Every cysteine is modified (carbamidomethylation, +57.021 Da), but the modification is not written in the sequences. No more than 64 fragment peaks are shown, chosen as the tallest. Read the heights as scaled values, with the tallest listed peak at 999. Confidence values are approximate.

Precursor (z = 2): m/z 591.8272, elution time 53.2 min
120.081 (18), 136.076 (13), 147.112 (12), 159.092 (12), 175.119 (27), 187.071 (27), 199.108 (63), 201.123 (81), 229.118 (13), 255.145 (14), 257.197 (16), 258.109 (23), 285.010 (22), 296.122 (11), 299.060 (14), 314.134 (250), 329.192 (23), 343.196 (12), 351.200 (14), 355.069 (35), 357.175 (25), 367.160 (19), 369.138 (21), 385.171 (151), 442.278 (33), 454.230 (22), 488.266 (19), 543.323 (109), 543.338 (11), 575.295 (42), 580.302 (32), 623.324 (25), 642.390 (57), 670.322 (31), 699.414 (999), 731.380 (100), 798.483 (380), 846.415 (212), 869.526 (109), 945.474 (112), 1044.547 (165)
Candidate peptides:
* (fo)-VADAVGVTLGPR, probable, 85%
Molecular formula: C51H87N15O17 | Calculated mass: 1181.6404 Da | Matched intensity: 71% | Cleavages seen: 9 of 11 | Observed mass: 1181.640 Da | Order not shown by the fragments: V1-A2, G10-P11
Ion assignments:
y1 175.119
y3 329.192
y4 442.278
y5 543.323
y6 642.390
y7 699.414
y8 798.483
y9 869.526
b2 199.108
b3 314.134
b4 385.171
y2-NH3 255.145
b3-H2O 296.122
b4-H2O 367.160
a4 357.175
int. AD 187.071
int. VT 201.123
int. ADA 258.109

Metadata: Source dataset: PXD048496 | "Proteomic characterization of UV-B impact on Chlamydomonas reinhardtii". Species of origin: Chlamydomonas reinhardtii. Recorded for this sample: material: cells, membrane-enriched pellet; treatment: control (UV-B blocked); time: 16 h; medium: High Salt Medium. Protease for the digest: trypsin. Mass spectrometer used: Q Exactive HF.